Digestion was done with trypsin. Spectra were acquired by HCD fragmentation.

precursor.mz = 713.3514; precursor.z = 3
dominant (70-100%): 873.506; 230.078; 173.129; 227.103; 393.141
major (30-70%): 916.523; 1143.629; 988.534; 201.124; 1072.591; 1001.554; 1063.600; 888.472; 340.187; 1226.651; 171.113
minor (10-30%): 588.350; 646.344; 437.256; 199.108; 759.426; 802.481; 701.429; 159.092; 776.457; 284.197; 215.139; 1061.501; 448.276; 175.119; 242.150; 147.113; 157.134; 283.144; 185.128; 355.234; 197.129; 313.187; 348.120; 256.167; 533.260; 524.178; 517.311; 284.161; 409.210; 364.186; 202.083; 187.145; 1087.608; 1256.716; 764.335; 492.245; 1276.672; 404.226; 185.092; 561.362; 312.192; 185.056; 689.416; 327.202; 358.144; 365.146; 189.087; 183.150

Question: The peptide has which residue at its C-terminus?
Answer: K, that is, lysine.

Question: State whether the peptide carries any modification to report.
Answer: No, none to report.

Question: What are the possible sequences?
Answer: DNYMPEISTVDPSQLTSIK (prob. 0.99)

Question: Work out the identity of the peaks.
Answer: [(147.113, "y(1)+"), (202.083, "a(2)+"), (230.078, "b(2)+"), (340.187, "internal PEI"), (358.144, "internal MPE"), (365.146, "a(3)+"), (393.141, "b(3)+"), (437.256, "y(8)++"), (448.276, "y(4)+"), (524.178, "b(4)+"), (561.362, "y(5)+"), (689.416, "y(6)+"), (759.426, "y(7)-NH3+"), (776.457, "y(7)+"), (873.506, "y(8)+"), (988.534, "y(9)+"), (1087.608, "y(10)+")]
Further peaks fit a co-eluting peptide: VAIAALEILQEEK, charge 2, m/z 713.91; its peaks: b(2)+ 171.113, b(3)+ 284.197, b(4)+ 355.234, y(4)+ 533.260, y(5)+ 646.344, y(7)+ 888.472, y(8)+ 1001.554, y(9)+ 1072.591, y(10)+ 1143.629, y(11)+ 1256.716